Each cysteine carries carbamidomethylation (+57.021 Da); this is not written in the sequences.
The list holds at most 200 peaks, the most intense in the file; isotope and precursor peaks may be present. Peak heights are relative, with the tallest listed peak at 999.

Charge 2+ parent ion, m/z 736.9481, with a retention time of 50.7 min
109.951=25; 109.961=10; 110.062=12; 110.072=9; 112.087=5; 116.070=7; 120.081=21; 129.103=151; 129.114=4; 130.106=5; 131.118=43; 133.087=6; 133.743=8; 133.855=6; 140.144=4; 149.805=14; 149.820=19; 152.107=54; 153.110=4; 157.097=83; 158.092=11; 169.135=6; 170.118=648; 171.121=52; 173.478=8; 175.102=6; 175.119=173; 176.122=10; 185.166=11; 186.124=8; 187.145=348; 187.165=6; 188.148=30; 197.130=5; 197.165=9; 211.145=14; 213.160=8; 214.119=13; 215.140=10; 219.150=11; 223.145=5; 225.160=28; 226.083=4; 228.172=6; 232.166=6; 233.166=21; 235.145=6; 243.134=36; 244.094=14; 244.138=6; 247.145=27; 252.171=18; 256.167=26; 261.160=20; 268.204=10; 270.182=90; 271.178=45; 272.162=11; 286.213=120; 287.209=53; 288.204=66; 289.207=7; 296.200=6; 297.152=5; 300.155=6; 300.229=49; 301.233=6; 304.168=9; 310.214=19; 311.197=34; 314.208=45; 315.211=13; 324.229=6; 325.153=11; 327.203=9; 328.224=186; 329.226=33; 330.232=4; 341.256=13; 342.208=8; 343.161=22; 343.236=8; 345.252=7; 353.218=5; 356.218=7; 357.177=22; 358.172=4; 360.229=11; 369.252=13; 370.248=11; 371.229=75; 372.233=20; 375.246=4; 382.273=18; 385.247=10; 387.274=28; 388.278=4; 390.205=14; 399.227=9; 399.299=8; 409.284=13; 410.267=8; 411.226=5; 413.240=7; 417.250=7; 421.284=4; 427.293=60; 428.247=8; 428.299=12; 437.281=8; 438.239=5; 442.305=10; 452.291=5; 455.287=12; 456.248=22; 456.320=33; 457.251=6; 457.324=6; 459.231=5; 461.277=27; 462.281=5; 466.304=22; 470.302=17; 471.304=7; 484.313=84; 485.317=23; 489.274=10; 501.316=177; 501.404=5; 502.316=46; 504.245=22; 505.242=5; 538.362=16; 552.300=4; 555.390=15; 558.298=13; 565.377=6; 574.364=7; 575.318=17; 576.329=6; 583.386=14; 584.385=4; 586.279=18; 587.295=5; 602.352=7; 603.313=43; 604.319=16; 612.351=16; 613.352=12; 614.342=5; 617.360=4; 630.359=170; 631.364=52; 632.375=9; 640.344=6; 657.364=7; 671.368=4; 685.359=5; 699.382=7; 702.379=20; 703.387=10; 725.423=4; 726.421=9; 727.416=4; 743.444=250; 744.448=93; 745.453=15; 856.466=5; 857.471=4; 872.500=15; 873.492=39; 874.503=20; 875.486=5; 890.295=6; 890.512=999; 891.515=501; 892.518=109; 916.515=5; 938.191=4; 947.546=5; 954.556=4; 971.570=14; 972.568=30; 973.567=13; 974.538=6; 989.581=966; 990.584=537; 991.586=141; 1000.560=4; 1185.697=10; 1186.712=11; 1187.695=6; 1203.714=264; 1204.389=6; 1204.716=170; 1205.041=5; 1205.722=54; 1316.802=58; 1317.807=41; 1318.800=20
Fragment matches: 112.087: imm R-NH3, 120.081: imm F, 129.103: a2, 129.114: imm R, 130.106: a2 iso1, 157.097: b2, 158.092: y1-NH3, 175.119: y1, 176.122: y1 iso1, 185.166: internal-VL-CO, 186.124: internal-NV-CO, 213.160: internal-VL, 214.119: internal-NV, 215.140: internal-LE-CO, 219.150: internal-VF-CO, 226.083: internal-EN-H2O, 233.166: internal-FL-CO, 243.134: internal-LE, 244.094: internal-EN, 244.138: internal-LE iso1, 247.145: internal-VF, 252.171: b3-H2O, 261.160: internal-FL, 270.182: b3, 271.178: y2-NH3, 286.213: internal-K[hydroxyisobutyryl]V-CO, 288.204: y2, 289.207: y2 iso1, 300.229: internal-LK[hydroxyisobutyryl]-CO, 301.233: internal-LK[hydroxyisobutyryl]-CO iso1, 314.208: internal-K[hydroxyisobutyryl]V, 315.211: internal-K[hydroxyisobutyryl]V iso1, 325.153: internal-ENV-H2O, 327.203: internal-NVI, 328.224: internal-LK[hydroxyisobutyryl], 329.226: internal-LK[hydroxyisobutyryl] iso1, 330.232: internal-LK[hydroxyisobutyryl] iso2, 343.161: internal-ENV, 357.177: internal-LEN, 360.229: internal-VFL, 370.248: y3-NH3, 387.274: y3, 388.278: y3 iso1, 390.205: internal-FLE, 427.293: internal-VLK[hydroxyisobutyryl], 428.299: internal-VLK[hydroxyisobutyryl] iso1, 456.248: internal-LENV, 456.320: a4, 457.251: internal-LENV iso1, 457.324: a4 iso1, 461.277: internal-K[hydroxyisobutyryl]VF, 462.281: internal-K[hydroxyisobutyryl]VF iso1, 466.304: b4-H2O, 484.313: b4, 485.317: b4 iso1, 489.274: internal-VFLE, 501.316: y4, 502.316: y4 iso1, 504.245: internal-FLEN, 555.390: a5, 565.377: b5-H2O, 574.364: internal-LK[hydroxyisobutyryl]VF, 583.386: b5, 584.385: b5 iso1, 612.351: y5-H2O, 613.352: y5-H2O iso1, 630.359: y5, 631.364: y5 iso1, 726.421: y6-NH3, 743.444: y6, 744.448: y6 iso1, 745.453: y6 iso2, 872.500: y7-H2O, 873.492: y7-NH3, 890.512: y7, 891.515: y7 iso1, 892.518: y7 iso2, 971.570: y8-H2O, 989.581: y8, 990.584: y8 iso1, 991.586: y8 iso2, 1185.697: b10, 1203.714: y9, 1204.716: y9 iso1, 1205.722: y9 iso2, 1316.802: y10, 1317.807: y10 iso1, 1318.800: y10 iso2
Assignment: GVLK[hydroxyisobutyryl]VFLENVIR, probability 90%
Modifications: hydroxyisobutyrylation on K4; Formula: C69H117N17O18; Theoretical neutral mass: 1471.8762 Da; Precursor error: +3.7 ppm; Intensity explained: 74%; Neutral mass: 1471.882 Da; Order not shown by the fragments: G1-V2

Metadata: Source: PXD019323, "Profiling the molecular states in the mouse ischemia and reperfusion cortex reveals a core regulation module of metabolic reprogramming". The sample was sourced from Mus musculus. The digesting enzyme was trypsin. Instrument used: Q Exactive Plus. Fragmentation used: HCD.